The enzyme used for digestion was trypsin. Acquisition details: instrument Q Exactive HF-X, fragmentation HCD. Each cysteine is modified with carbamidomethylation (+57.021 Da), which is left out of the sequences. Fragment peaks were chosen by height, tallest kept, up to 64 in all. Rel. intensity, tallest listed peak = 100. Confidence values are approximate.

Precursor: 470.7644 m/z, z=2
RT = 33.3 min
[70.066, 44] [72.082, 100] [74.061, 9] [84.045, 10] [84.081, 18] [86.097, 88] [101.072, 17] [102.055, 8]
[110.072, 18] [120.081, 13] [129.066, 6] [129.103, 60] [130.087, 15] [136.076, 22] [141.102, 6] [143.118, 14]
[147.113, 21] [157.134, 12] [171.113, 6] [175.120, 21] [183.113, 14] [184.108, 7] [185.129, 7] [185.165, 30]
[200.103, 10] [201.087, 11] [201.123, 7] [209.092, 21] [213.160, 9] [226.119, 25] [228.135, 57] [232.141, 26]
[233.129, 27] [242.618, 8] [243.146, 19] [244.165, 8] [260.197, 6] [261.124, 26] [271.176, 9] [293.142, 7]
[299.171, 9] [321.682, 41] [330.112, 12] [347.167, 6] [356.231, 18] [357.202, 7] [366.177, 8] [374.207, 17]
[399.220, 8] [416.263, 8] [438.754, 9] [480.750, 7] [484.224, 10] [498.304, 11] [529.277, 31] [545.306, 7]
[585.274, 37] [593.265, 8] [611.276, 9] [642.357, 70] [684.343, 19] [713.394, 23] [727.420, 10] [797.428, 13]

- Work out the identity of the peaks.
  immonium P (70.066) | immonium V (72.082) | immonium E-18 (84.045) | immonium L/I (86.097) | a2 (101.072) | immonium E (102.055) | b2 (129.066) | internal-VA-28 (143.118) | internal-VA (171.113) | y1 (175.120) | b3 (228.135) | a4 (271.176) | b4 (299.171) | y5^2 (321.682) | y6^2 (357.202) | y3 (416.263) | y4 (545.306) | y5 (642.357) | y6 (713.394)

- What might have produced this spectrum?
  AGVAPELQR
Chance of being right: 0.99
Probable second peptide in the scan: NKIPYLVTHDGR (3+, m/z 471.59): y2 (232.141) | b2 (243.146) | y3 (347.167) | b3 (356.231) | y4 (484.224) | y5 (585.274) | y6 (684.343) | y7 (797.428)